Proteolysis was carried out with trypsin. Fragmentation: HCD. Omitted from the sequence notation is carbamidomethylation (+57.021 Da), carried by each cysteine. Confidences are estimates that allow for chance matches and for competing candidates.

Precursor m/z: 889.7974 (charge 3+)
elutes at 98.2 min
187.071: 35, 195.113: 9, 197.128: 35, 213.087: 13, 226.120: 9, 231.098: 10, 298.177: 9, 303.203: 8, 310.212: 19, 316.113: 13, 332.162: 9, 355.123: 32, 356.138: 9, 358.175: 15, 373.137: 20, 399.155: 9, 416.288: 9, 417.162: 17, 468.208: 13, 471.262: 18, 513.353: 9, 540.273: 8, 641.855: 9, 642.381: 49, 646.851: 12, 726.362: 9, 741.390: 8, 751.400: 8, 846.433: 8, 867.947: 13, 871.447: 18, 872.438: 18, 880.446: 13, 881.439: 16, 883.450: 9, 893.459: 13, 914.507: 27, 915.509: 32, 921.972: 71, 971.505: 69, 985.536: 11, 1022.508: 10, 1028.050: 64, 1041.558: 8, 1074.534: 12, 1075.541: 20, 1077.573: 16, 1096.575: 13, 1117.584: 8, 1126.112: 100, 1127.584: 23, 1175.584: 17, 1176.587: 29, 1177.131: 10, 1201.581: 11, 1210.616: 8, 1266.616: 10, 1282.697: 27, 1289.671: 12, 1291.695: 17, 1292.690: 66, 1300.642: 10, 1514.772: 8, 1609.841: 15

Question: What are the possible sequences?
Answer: GEETPVIVGSALCALEQRDPELGVK [0.99]

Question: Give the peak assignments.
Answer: b2+ = 187.071 | internal PV = 197.128 | internal DP = 213.087 | internal ET = 231.098 | internal TPV = 298.177 | y3+ = 303.203 | internal PVI = 310.212 | b3+ = 316.113 | b4-H2O+ = 399.155 | y4+ = 416.288 | b4+ = 417.162 | y6+ = 642.381 | b7+ = 726.362 | y16++ = 893.459 | y17++ = 921.972 | y18++ = 971.505 | b11-H2O+ = 1022.508 | y19++ = 1028.050 | y9+ = 1041.558 | y20++ = 1077.573 | y21-NH3++ = 1117.584 | y21++ = 1126.112 | y13+ = 1514.772 | y14-H2O+ = 1609.841

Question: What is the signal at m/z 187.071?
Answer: m/z 187.071 is labelled b2+, which refers to the first 2 residues (GE), charge 1+.

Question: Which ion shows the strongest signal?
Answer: m/z 1126.112 is labelled y21++, which refers to the last 21 residues (PVIVGSALCALEQRDPELGVK), charge 2+.